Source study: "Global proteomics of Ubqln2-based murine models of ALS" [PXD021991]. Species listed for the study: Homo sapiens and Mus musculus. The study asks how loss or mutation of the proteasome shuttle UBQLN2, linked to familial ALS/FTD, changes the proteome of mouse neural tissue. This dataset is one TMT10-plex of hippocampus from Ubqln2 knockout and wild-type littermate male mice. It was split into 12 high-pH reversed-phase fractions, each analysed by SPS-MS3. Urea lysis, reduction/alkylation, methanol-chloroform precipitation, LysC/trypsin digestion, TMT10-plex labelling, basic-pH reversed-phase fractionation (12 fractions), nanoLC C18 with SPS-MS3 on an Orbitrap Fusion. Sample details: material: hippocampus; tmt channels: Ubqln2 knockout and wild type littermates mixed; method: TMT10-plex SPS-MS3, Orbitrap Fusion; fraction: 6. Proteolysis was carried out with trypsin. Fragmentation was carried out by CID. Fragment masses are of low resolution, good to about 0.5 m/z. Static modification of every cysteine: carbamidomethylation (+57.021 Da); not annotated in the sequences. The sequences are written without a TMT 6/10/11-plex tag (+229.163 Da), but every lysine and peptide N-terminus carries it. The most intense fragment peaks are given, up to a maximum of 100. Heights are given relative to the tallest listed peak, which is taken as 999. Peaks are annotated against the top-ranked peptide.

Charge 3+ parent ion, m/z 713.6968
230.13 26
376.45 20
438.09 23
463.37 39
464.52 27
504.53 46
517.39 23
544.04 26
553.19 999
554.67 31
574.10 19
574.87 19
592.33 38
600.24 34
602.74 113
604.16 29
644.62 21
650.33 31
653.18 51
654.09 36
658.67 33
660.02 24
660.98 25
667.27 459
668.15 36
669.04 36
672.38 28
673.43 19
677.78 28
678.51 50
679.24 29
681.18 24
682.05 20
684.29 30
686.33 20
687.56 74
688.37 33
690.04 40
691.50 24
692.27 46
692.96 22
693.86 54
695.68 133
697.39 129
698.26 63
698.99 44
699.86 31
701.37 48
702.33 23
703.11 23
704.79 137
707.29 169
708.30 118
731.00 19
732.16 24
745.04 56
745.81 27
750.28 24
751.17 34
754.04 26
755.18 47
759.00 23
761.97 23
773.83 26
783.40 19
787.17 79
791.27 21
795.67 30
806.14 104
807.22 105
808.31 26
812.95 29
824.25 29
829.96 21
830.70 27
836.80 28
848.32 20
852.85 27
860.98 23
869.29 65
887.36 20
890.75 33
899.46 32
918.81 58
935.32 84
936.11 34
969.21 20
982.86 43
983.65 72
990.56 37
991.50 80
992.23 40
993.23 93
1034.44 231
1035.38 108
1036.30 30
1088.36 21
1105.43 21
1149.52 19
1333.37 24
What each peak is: 650.33 [y5], 707.29 [y6 +G], 806.14 [y7 +V], 935.32 [y8 +E], 1034.44 [y9 +V], 1149.52 [y10 +D], 684.29 [y12 2+ +MS], 812.95 [y14 2+ +EQ], 1105.43 [b7], 553.19 [b7 2+], 602.74 [b8 2+ +V], 1333.37 [b9 +E], 667.27 [b9 2+], 1035.38 [y9 isotope]
Ranking:
  EREQMSDVEVGTFVQR (99%)
Molecular formula: C87[13C]4H148N25[15N]O31S
Monoisotopic mass: 2138.0629 Da
Protein: Enoyl-CoA hydratase domain-containing protein 2, mitochondrial (Echdc2, Q3TLP5)
Position in protein: 102-117
Taxon: Mus musculus
Stretches of unproven order: E1-R2, E3-Q4, M5-S6, T12-R16